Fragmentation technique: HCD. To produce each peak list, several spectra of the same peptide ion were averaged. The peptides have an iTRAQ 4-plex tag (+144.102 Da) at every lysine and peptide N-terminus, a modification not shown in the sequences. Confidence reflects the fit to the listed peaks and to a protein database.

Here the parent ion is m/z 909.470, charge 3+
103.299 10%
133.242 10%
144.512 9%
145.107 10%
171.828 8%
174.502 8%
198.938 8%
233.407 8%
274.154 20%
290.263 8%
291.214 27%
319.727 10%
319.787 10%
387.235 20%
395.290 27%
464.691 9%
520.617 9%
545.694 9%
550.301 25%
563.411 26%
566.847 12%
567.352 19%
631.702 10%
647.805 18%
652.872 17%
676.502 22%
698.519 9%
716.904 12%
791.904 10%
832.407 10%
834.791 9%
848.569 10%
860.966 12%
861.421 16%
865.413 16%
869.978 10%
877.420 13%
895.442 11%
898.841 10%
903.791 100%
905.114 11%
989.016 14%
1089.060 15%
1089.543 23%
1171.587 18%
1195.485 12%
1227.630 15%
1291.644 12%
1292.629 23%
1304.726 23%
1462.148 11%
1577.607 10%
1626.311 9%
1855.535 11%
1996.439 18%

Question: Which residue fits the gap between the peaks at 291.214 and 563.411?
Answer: The interval measures 272.197 and matches lysine (K) with an iTRAQ 4-plex tag, residue mass 272.197.

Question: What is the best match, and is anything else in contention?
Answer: EIYSNNSENVQGDNNDIIKK
Posterior probability: 99%

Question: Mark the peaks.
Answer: tag ion 145.107 | b(1) 274.154 | y(1) 291.214 | b(2) 387.235 | y(4) 2+ 395.290 | b(3) 550.301 | y(2) 563.411 | y(7) 2+ 566.847 | y(9) 2+ 652.872 | y(3) 676.502 | y(10) 2+ 716.904 | b(6) 865.413 | precursor-NH3 3+ 903.791 | y(17) 2+ 1089.060 | y(9) 1304.726

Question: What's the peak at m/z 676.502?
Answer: mz=676.502; ion=y(3); description=the last 3 residues (IKK), charge 1+

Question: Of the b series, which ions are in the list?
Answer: b1, b2, b3 and b6.

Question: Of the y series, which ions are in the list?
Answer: y1, y2, y3, y4, y7, y9, y10 and y17.